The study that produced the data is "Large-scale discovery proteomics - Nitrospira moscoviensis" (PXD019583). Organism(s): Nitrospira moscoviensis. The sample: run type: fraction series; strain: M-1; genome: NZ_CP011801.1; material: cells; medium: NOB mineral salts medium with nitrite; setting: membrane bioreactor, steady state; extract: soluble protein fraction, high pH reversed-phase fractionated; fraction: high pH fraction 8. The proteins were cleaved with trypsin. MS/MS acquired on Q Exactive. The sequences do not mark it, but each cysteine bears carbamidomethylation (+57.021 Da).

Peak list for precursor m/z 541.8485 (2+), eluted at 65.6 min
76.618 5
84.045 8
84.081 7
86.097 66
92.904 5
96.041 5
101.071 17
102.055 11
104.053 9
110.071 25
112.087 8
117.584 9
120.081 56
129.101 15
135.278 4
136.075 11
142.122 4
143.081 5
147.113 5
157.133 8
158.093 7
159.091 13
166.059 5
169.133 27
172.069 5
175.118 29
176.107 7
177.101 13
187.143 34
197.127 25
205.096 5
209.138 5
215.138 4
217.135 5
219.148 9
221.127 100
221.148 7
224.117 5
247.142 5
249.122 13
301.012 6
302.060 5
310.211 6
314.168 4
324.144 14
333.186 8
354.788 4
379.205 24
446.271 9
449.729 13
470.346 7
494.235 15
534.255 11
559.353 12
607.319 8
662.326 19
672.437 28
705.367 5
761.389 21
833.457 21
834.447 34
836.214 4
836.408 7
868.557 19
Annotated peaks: 86.097 (immonium L/I), 112.087 (immonium R-17), 158.093 (y1-17), 175.118 (y1), 187.143 (a2), 197.127 (b2-18), 215.138 (b2), 310.211 (internal IPV), 333.186 (y3), 446.271 (y4), 559.353 (y5), 672.437 (y6), 868.557 (y8)
Peptide candidates:
- TIPVILLSAR (0.99)
Molecular formula: C50H91N13O13
Monoisotopic mass: 1081.6859 Da
Error: -3.2 ppm
Share of listed intensity explained: 28%
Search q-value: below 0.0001